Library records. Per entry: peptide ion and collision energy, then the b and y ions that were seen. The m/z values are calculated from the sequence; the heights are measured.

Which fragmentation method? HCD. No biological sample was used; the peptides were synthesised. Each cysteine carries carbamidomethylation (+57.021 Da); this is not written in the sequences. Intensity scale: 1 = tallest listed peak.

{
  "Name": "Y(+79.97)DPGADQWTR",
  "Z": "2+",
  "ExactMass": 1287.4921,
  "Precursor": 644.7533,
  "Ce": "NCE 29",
  "Mz": [175.1190,276.1666,359.0639,462.2459,465.7250,513.1381,523.2385,584.1752,590.3045,705.3315,776.3686,833.3900,930.4428,1045.4697],
  "I": [0.02,0.02,0.01,0.03,1.00,0.02,0.03,0.02,0.06,0.09,0.05,0.11,0.13,0.02],
  "ion": ["y1","y2","b2","y3","y8^2","b4","y9^2","b5","y4","y5","y6","y7","y8","y9"]
}

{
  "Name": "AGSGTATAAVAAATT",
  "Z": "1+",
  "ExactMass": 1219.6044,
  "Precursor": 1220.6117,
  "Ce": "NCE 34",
  "Mz": [273.1194,374.1670,445.2041,546.2518,617.2889,688.3260,787.3945,858.4316,929.4687],
  "I": [0.09,0.28,0.43,0.39,1.00,0.98,0.41,0.39,0.11],
  "ion": ["b4","b5","b6","b7","b8","b9","b10","b11","b12"]
}

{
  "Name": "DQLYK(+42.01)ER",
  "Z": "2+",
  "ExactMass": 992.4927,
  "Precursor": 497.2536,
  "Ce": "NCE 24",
  "Mz": [175.1190,244.0928,304.1616,319.1689,357.1768,375.7109,474.2671,520.2402,637.3304,690.3457,750.4145],
  "I": [0.05,0.97,0.10,0.03,0.19,0.07,0.33,0.02,0.95,0.01,1.00],
  "ion": ["y1","b2","y2","y4^2","b3","y5^2","y3","b4","y4","b5","y5"]
}

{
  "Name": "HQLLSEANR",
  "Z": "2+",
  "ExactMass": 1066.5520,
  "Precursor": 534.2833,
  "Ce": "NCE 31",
  "Mz": [175.1190,266.1248,289.1619,345.1825,360.1990,379.2088,465.7538,489.2416,492.2929,576.2736,689.3577,708.3675,802.4418,930.5003],
  "I": [0.11,0.66,0.02,0.02,0.09,0.16,0.03,0.06,0.08,0.28,0.44,0.02,1.00,0.60],
  "ion": ["y1","b2","y2","y6^2","y3","b3","y8^2","y4","b4","y5","y6","b6","y7","y8"]
}

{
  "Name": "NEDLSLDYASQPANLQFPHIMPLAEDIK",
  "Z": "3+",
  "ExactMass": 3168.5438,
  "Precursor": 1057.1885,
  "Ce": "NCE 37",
  "Mz": [147.1128,244.0928,260.1969,359.1198,375.2238,472.2038,504.2664,559.2358,575.3035,583.8156,632.3419,688.3876,785.4404,787.3469,883.4689,916.4808,967.5139,1029.5649,1166.6238,1263.6765,1410.7450,1538.8036,1651.8876,1934.0204],
  "I": [0.22,0.98,0.33,1.00,0.12,0.13,0.11,0.11,0.17,0.05,0.04,0.04,0.69,0.03,0.03,0.34,0.11,0.12,0.10,0.44,0.12,0.02,0.03,0.04],
  "ion": ["y1","b2","y2","b3","y3","b4","y4","b5","y5","y10^2","y11^2","y6","y7","b7","y15^2","y8","y17^2","y9","y10","y11","y12","y13","y14","y17"]
}

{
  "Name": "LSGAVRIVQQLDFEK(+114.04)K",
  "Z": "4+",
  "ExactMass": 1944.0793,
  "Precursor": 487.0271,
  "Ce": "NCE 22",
  "Mz": [147.1128,201.1234,258.1448,329.1819,333.1845,349.2214,389.2507,390.6980,398.7556,428.2504,447.2400,462.7849,511.2693,518.2933,526.8142,539.6422,563.3212,575.2986,582.3283,600.3318,611.3390,624.8328,640.8697,665.3617,681.3748,697.4355,714.4039,759.4254,780.3887,796.5040,808.9596,844.4781,893.4727,924.5625,1021.5313,1052.6211],
  "I": [0.06,0.40,0.01,0.03,0.17,0.02,0.18,0.10,0.06,0.03,0.08,0.26,0.03,0.29,0.63,0.02,0.11,0.05,0.57,0.03,1.00,0.03,0.17,0.55,0.02,0.03,0.01,0.03,0.96,0.07,0.03,0.03,0.16,0.08,0.05,0.02],
  "ion": ["y1","b2","b3","b4","y4^2","b7^2","y2","y5^2","b8^2","b5","y6^2","b9^2","y7^2","y3","b10^2","y12^3","y13^3","y8^2","y14^3","b15^3","y15^3","y9^2","b12^2","y4","y10^2","b7","b13^2","y11^2","y5","b8","y12^2","y13^2","y6","b9","y7","b10"]
}

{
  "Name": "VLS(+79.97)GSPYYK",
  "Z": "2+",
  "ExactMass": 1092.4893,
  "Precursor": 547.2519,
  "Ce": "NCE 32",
  "Mz": [147.1128,213.1598,285.6497,310.1761,380.1581,473.2395,497.7177,570.2922,657.3243,714.3457,881.3441,994.4282],
  "I": [0.51,0.48,0.03,0.47,0.10,0.11,0.11,1.00,0.15,0.42,0.92,0.06],
  "ion": ["y1","b2","y4^2","y2","b3","y3","y8^2","y4","y5","y6","y7","y8"]
}

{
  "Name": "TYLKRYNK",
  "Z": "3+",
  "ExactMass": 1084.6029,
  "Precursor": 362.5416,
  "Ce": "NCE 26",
  "Mz": [147.1128,265.1183,354.7112,411.2532,470.2560,492.7849,580.3202,708.4152],
  "I": [0.10,0.08,0.13,1.00,0.04,0.55,0.10,0.18],
  "ion": ["y1","b2","y5^2","y6^2","b7^2","y7^2","y4","y5"]
}

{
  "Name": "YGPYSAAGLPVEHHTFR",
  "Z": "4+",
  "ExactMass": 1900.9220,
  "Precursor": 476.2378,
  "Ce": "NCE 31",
  "Mz": [175.1190,280.6506,318.1448,322.1874,341.5104,349.1801,413.7014,423.2350,463.2356,481.2082,511.7620,560.2939,561.2864,568.2402,568.3040,596.8147,632.3333,639.2773,697.3528,767.3359,826.3954,925.4639,1022.5167],
  "I": [0.04,0.03,0.04,0.03,0.16,0.07,0.08,0.08,0.14,0.01,1.00,0.15,0.04,0.03,0.02,0.08,0.06,0.08,0.12,0.06,0.14,0.04,0.05],
  "ion": ["y1","y4^2","b3","y2","y8^3","y5^2","y6^2","y3","y7^2","b4","y8^2","y4","y15^3","b5","y9^2","y10^2","y11^2","b6","y5","b8","y6","y7","y8"]
}

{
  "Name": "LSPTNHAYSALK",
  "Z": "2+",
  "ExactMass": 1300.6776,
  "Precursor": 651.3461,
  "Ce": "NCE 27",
  "Mz": [147.1128,201.1234,260.1969,418.2660,452.2378,502.7616,551.2880,581.3293,594.8040,652.3665,789.4254,903.4683,1004.5160,1042.4952,1101.5687,1155.5793],
  "I": [0.05,0.05,0.02,0.02,0.02,0.02,1.00,0.02,0.19,0.03,0.04,0.04,0.04,0.02,0.10,0.02],
  "ion": ["y1","b2","y2","y4","y8^2","y9^2","y10^2","y5","y11^2","y6","y7","y8","y9","b10","y10","b11"]
}

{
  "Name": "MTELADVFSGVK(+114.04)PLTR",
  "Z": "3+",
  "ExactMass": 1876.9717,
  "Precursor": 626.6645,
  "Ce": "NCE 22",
  "Mz": [175.1190,233.0954,362.1380,364.7243,442.7693,475.2221,486.3035,546.2592,559.8195,609.3537,666.8671,696.8450,702.3857,728.4413,758.9277,760.3546,823.4490,827.5098,873.9729,884.5312,971.5632,1118.6317],
  "I": [0.03,0.33,0.16,0.06,0.07,0.08,0.37,0.05,0.09,0.10,0.20,0.03,0.55,0.17,0.48,0.06,1.00,0.04,0.58,0.11,0.12,0.07],
  "ion": ["y1","b2","b3","y5^2","y7^2","b4","y4","b5","y9^2","y10^2","y11^2","b12^2","y12^2","y5","y13^2","b7","y14^2","y6","y15^2","y7","y8","y9"]
}

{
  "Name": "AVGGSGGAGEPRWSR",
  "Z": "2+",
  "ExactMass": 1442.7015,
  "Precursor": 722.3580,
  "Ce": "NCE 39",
  "Mz": [171.1128,175.1190,228.1343,262.1510,285.1557,444.2278,448.2303,479.7463,508.2570,536.7678,580.2838,608.7945,637.3052,686.8395,701.3842,743.3318,887.4482,996.4857,1072.5283,1159.5603,1216.5818,1269.5970,1273.6033],
  "I": [0.77,1.00,0.19,0.24,0.15,0.06,0.50,0.10,0.08,0.15,0.16,0.10,0.58,0.26,0.71,0.11,0.10,0.10,0.10,0.05,0.06,0.05,0.18],
  "ion": ["b2","y1","b3","y2","b4","y7^2","y3","y8^2","y9^2","y10^2","y11^2","y12^2","y13^2","y14^2","y5","b10","y7","b12","y10","y11","y12","b14","y13"]
}

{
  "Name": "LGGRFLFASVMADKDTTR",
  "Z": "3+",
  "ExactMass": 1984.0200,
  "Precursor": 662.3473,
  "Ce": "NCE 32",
  "Mz": [175.1190,310.6718,368.1852,377.2143,384.2354,396.2318,403.7038,431.7503,469.2240,475.2664,492.2412,518.7582,524.8005,531.3038,562.2742,597.7928,620.3362,644.3879,735.3632,791.4563,804.9138,806.4003,862.4934,936.4753,937.4407,949.5254,1036.5092,1048.5939,1123.5413,1179.6343,1365.6984],
  "I": [0.22,0.19,0.15,0.37,0.04,0.04,0.26,0.07,0.59,0.15,0.33,0.15,0.07,0.11,0.15,0.04,0.48,0.30,0.59,0.15,0.11,1.00,0.26,0.07,0.89,0.52,0.11,0.41,0.11,0.11,0.07],
  "ion": ["y1","y5^2","y6^2","y3","b4","b7^2","y7^2","b8^2","y8^2","b9^2","y4","y9^2","b10^2","b5","y10^2","y11^2","y5","b6","y6","b7","b15^2","y7","b8","y17^2","y8","b9","y9","b10","y10","b11","b13"]
}

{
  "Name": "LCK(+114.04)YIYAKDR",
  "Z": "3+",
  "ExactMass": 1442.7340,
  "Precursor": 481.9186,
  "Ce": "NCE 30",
  "Mz": [175.1190,209.6241,245.1426,274.1220,290.1459,326.6743,340.1653,383.2163,418.2408,464.7480,478.2390,489.2780,516.2599,585.8170,635.3184,652.3413,665.8323,679.3232,765.4254,792.4073,928.4887,955.4706],
  "I": [0.26,0.02,0.07,0.18,0.13,0.28,0.03,0.12,0.33,0.11,0.01,0.73,0.07,0.56,0.05,1.00,0.89,0.19,0.32,0.10,0.29,0.01],
  "ion": ["y1","y3^2","y4^2","b2","y2","y5^2","b4^2","y6^2","y3","y7^2","b6^2","y4","b3","y8^2","b9^2","y5","y9^2","b4","y6","b5","y7","b6"]
}